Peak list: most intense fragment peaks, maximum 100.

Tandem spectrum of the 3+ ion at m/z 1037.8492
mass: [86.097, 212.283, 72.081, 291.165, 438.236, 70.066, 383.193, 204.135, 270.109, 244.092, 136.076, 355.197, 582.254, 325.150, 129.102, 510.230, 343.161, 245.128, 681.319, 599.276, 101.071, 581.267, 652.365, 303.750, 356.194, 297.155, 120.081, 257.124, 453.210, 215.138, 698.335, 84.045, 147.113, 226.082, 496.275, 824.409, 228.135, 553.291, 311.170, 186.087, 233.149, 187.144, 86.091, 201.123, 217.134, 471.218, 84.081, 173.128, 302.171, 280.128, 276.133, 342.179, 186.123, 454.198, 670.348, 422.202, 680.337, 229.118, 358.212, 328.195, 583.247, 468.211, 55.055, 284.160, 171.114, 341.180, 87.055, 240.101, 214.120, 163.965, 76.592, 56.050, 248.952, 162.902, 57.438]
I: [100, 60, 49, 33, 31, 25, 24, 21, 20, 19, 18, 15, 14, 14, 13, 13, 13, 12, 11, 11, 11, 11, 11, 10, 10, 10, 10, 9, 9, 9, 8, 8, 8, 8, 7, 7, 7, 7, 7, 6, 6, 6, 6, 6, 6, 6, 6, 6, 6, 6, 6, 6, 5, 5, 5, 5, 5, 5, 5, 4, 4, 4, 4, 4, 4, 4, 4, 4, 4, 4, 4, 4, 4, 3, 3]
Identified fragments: 147.113 is y1 +K, 204.135 is y2 +G, 291.165 is y3 +S, 438.236 is y4 +F, 652.365 is y6 +TI, 824.409 is y8 +GD, 244.092 is b2 +EN, 343.161 is b3 +V, 471.218 is b4 +Q, 599.276 is b6 +GA, 129.102 is y1-H2O, 186.123 is y2-H2O, 226.082 is b2-H2O, 325.150 is b3-H2O, 453.210 is b4-H2O, 510.230 is b5-H2O, 581.267 is b6-H2O, 582.254 is b6-NH3, 680.337 is b7-H2O, 681.319 is b7-NH3, 171.114 is internal AV, 186.087 is internal QG, 187.144 is internal TI-CO, 201.123 is internal DI-CO, 215.138 is internal TI, 228.135 is internal VQ, 229.118 is internal DI, 257.124 is internal QGA, 270.109 is internal PGD, 276.133 is internal FQ, 342.179 is internal NVQ, 356.194 is internal VQGA, 383.193 is internal PGDI, 496.275 is internal PGDII, 70.066 is immonium P, 72.081 is immonium V, 84.045 is immonium E-H2O, 84.081 is immonium K-NH3, 86.097 is immonium L/I, 87.055 is immonium N, 101.071 is immonium Q, 120.081 is immonium F, 136.076 is immonium Y
Candidate: ENVQGAVPGDIIGVYDTGNFQIGDTIFSGK (fairly confident, 90%)
PTMs: none
Molecular formula: C138H211N35O47
Monoisotopic mass: 3110.5197 Da
Error: +2.0 ppm
Share of listed intensity explained: 72%
Backbone bonds with an ion: 10 of 29
Species: Fructobacillus tropaeoli
Residues the ladder does not order: E1-N2, G5-A6, V7-I22, G23-D24, T25-I26

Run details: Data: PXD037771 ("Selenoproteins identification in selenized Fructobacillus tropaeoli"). The sample was sourced from Fructobacillus tropaeoli. The sample: strain: CRL 2034; material: cell-free extract; medium: MRSf; time: 24 h growth; extract: size-exclusion chromatography selenium peak fraction, trypsin digest. Peptides were generated by digestion with trypsin. Acquired on Q Exactive HF with HCD.